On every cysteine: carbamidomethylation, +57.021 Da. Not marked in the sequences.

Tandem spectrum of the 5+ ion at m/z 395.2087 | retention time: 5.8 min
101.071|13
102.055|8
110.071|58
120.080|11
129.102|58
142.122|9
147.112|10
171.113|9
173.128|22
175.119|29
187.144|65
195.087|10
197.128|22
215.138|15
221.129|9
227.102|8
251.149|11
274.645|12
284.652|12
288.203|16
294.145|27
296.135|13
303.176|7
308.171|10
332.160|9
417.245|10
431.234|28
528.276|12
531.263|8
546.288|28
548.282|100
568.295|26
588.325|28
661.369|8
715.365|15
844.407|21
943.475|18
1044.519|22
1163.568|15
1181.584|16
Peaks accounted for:
187.144  a2
110.071  immonium H
175.119  y1
431.234  y3
568.295  y4
1044.519  y8
197.128  b2-H2O
844.407  y6
943.475  y7
1181.584  y9
1163.568  y9-H2O
715.365  y5
215.138  b2
296.135  internal TGH
101.071  immonium Q
284.652  y4^2
251.149  internal HL
120.080  immonium F
195.087  internal GH
308.171  internal GHL
102.055  immonium E
303.176  y2
Call: TIAPTGHLHTVEFHQQR, 99%
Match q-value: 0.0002
Neutral mass: 1971.007 Da

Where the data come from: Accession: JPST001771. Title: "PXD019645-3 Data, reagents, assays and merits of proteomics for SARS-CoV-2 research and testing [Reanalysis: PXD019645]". Sample conditions: material: cells. Peptides were produced with trypsin as the protease. Tandem mass spectra were obtained on Orbitrap Fusion Lumos.